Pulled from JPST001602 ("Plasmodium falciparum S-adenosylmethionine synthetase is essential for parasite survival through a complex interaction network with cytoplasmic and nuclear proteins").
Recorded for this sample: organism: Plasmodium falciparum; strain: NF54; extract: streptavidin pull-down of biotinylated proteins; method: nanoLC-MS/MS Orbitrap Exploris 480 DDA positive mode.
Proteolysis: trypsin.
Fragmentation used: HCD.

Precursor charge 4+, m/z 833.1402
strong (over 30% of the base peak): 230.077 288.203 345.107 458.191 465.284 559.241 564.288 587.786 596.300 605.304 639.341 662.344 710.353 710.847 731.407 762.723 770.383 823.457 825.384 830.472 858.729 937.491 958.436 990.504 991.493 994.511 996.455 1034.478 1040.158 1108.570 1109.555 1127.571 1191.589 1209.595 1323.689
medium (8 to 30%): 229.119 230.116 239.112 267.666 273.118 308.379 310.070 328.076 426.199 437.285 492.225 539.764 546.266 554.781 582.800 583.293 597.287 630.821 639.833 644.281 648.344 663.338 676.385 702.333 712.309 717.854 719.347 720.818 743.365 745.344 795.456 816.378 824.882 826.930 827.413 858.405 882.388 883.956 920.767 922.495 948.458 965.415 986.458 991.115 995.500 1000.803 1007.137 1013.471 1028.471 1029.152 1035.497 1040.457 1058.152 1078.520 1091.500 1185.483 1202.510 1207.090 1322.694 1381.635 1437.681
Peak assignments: 1209.595 is y10-NH3; 605.304 is y10-NH3++; 1323.689 is y11; 990.504 is y8; 564.288 is y9++; 662.344 is y11++; 731.407 is y6; 288.203 is y2; 996.455 is y24+++; 770.383 is y13++; 958.436 is y23+++; 1109.555 is y9-H2O; 1127.571 is y9; 830.472 is y7; 1078.520 is y18++; 948.458 is y16++; 717.854 is y12-H2O++; 826.930 is y14++; 719.347 is y18+++; 1207.090 is y20++; 883.956 is y15++; 858.405 is y21+++; 230.116 is b3; 644.281 is b11-H2O++
Possible sequences:
* ASALNNWC[+57.0215]EKMEENLSEPVHC[+57.0215]VSLNEIR (almost certain)
Chemical formula: C139H221N41O48S3
Calculated monoisotopic mass: 3328.5275 Da
Share of listed intensity explained: 31%
Cleavages seen: 16 of 27
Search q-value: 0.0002
Precursor neutral mass: 3328.532 Da